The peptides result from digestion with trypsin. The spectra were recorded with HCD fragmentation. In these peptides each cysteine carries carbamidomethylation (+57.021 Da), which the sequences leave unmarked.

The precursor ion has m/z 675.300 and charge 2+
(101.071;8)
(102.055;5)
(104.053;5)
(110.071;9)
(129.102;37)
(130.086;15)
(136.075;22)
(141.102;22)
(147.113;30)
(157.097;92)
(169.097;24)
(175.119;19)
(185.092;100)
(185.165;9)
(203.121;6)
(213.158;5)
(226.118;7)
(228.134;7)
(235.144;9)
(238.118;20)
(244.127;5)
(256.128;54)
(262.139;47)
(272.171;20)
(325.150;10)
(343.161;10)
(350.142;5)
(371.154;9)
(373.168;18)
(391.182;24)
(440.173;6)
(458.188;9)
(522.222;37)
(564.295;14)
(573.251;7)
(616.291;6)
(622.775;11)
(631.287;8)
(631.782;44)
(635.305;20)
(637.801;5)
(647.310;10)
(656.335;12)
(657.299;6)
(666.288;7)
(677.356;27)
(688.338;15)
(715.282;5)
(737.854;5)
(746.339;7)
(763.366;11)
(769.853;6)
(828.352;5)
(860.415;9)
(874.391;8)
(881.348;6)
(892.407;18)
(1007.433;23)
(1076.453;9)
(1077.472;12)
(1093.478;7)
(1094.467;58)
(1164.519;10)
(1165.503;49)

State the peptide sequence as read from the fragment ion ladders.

At charge 2+, a precursor m/z of 675.300 gives a neutral mass of 1348.585 Da.

y ladder as read from the C-terminus, with water plus a proton (19.018) as the base:
y1 147.113: +128.095 = K
y2 262.139: +115.026 = D
y3 391.182: +129.043 = E
y4 522.222: +131.040 = M
y5 635.305: +113.083 = L/I
y6 763.366: +128.061 = Q
y7 892.407: +129.041 = possibly E
y8 1007.433: +115.026 = D
y9 1094.467: +87.034 = S
y10 1165.503: +71.036 = A
MH+ minus the last y ion: 184.09 = possibly P + S (order not shown)

b ladder from the N-terminus, baseline proton = 1.007:
b2 185.092: +184.085 = possibly P + S (order not shown)
b3 256.128: +71.036 = A
b4 343.161: +87.033 = S
b5 458.188: +115.027 = D
b7 715.282: +257.094 = possibly C(+57.02) + P, or E + Q (order not shown)

These singly charged ions give only part of the sequence: <184.085>ASD<129.041>QLMEDK. Mass does not tell L from I, so L stands for either.

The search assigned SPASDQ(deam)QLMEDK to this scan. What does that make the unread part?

SP weighs 184.085, for the gap of 184.085.
Q(deam) weighs 129.043, for the gap of 129.041.
The peptide's calculated mass is 1348.582 Da.

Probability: 95%
Labelled peaks: 185.092 = b2, 157.097 = a2, 1094.467 = y9, 256.128 = b3, 1165.503 = y10, 262.139 = y2, 631.782 = y11++, 129.102 = y1-H2O, 522.222 = y4, 147.113 = y1, 169.097 = internal-PA, 391.182 = y3, 1007.433 = y8, 141.102 = internal-PA-CO, 238.118 = b3-H2O, 635.305 = y5, 373.168 = y3-H2O, 892.407 = y7, 130.086 = y1-NH3, 763.366 = y6, 622.775 = y11-H2O++, 343.161 = b4, 325.150 = b4-H2O, 1076.453 = y9-H2O, 371.154 = internal-PASD, 458.188 = b5, 874.391 = y7-H2O, 101.071 = imm Q, 666.288 = precursor-H2O++, 746.339 = y6-NH3, 228.134 = a3, 440.173 = b5-H2O, 104.053 = imm M, 715.282 = b7, 244.127 = y2-H2O, 102.055 = imm E